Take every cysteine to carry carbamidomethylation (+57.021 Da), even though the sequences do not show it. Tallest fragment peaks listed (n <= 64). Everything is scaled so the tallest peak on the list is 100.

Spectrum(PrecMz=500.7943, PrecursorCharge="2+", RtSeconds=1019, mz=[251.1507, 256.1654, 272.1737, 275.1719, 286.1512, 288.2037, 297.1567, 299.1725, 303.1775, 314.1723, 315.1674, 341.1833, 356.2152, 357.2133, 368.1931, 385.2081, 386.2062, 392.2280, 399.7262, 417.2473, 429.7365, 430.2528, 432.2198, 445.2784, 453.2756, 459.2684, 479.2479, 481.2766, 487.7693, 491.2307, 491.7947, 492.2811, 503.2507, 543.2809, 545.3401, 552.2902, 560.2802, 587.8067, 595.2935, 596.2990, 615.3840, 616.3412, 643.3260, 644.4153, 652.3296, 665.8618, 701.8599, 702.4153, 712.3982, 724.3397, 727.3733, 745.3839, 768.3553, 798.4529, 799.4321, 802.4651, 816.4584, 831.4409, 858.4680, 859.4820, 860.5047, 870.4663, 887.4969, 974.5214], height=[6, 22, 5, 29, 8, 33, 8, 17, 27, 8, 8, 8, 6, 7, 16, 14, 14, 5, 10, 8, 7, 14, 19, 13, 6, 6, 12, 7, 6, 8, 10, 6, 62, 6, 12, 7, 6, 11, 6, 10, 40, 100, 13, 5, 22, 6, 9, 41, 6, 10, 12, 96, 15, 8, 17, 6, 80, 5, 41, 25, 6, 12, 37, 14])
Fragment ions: y3+ +AGK (275.17) | y5+ +GI (445.28) | y7+ +IG (615.38) | y8+ +S (702.42) | y9+ +N (816.46) | y10+ +A (887.50) | b3+ +LAN (299.17) | b4+ +S (386.21) | y9-H2O+ (798.45) | y9-NH3+ (799.43) | y9-H2O++ (399.73) | y10-NH3+ (870.47) | b4-H2O+ (368.19) | b5-H2O+ (481.28) | precursor-NH3++ (492.28) | internal-NSI-H2O (297.16) | internal-NSI (315.17)
Top candidate: LANSIGGIAGK [0.99]
Formula: C43H77N13O14
Calculated monoisotopic mass: 999.5713 Da
Precursor mass error: +2.7 ppm
Share of listed intensity explained: 32%
Protein match: Uncharacterized protein (MXAN_4835, Q1D2X7)
Protein positions: 61-71
Taxon: Myxococcus xanthus
Observed mass: 999.574 Da
Cleavage: one end was not made by the enzyme

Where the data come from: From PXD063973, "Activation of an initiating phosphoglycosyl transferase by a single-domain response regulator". The biological source of the sample is Myxococcus xanthus DK 1622. Experimental condition: strain: DK1622 background; material: cells. Proteins were cut into peptides with trypsin. Acquisition: HCD on Orbitrap Exploris 480.